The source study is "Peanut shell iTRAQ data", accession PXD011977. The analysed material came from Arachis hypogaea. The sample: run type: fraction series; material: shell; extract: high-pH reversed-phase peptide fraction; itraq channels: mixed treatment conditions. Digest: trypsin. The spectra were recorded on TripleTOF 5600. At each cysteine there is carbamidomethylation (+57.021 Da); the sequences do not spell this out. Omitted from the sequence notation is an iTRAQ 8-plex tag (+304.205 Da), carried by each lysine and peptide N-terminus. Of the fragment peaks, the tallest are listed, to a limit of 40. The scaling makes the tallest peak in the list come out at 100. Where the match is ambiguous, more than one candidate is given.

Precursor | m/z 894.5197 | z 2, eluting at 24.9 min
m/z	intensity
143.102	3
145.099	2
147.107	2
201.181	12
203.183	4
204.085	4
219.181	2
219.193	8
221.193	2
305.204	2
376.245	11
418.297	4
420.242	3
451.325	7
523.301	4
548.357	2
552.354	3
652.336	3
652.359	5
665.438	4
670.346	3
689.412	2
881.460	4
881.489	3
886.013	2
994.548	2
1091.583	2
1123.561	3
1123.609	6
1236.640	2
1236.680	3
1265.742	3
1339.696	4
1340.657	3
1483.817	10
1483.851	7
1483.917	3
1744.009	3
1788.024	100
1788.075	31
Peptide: AFETQLELTK, probability 99%
Modified residues: only the fixed ones; Molecular formula: C67[13C]14H134N18[15N]2O24; Calculated monoisotopic mass: 1787.0290 Da; Mass error: -2.3 ppm; Share of listed intensity explained: 52%; Neutral mass: 1787.025 Da
Fragment annotation: p (1788.024), b1 (376.245), y1 (451.325), b7 (1123.609), b3 (652.359), b5 (881.460), y3 (665.438), b8 (1236.680), y8 (1265.742), b6 (994.548), p-NH3^2 (886.013)